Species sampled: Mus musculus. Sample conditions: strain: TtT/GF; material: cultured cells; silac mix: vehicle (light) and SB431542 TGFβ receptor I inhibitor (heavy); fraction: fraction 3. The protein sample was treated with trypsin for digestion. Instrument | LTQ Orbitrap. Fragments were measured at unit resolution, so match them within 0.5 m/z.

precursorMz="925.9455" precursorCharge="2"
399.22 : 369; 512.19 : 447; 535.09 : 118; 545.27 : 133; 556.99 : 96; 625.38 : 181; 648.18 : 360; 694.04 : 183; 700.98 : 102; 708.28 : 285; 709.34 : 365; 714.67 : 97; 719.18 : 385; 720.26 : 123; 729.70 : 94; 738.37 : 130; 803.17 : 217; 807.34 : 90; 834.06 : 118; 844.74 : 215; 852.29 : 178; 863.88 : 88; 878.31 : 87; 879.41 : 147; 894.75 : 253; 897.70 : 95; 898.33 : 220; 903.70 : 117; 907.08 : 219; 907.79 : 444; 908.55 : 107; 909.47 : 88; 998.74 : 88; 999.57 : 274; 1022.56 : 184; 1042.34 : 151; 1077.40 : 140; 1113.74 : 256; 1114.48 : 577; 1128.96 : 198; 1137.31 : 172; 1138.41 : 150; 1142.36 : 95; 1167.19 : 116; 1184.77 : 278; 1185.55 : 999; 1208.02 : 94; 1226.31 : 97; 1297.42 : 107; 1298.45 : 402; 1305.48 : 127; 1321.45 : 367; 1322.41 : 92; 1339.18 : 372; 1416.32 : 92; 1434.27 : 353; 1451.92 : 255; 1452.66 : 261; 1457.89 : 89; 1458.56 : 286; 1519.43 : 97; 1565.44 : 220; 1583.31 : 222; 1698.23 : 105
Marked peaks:
mz,ion
1185.55,y10+
1114.48,y9+
512.19,y4+
1298.45,y11+
719.18,b7-H2O+
399.22,y3+
1321.45,b12-H2O+
709.34,a7+
648.18,b6-H2O+
1458.56,y12+
999.57,y8+
1452.66,b13+
898.33,y7+
625.38,y5+
852.29,b8+
738.37,y6+
720.26,b7-H2O+ M+1
535.09,b5-H2O+
1226.31,b11+
729.70,y12++
1322.41,b12-H2O+ M+1
Peptide: SGTFC(+57.02)LADTC(+57.02)LLLMDK(+6.02)
Probability correct: 0.99
Mods: carbamidomethylation on C5, carbamidomethylation on C10 and a heavy SILAC label on K16
Chemical formula: C72[13C]6H129N19O26S3
Error: +2.4 ppm
Backbone bonds with an ion: 10 of 15
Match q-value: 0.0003
Protein: Tyrosine-protein phosphatase non-receptor type 1 (Ptpn1, P35821)
Precursor neutral mass: 1849.876 Da
Residues whose order the peaks leave open: S1-F4, M14-K16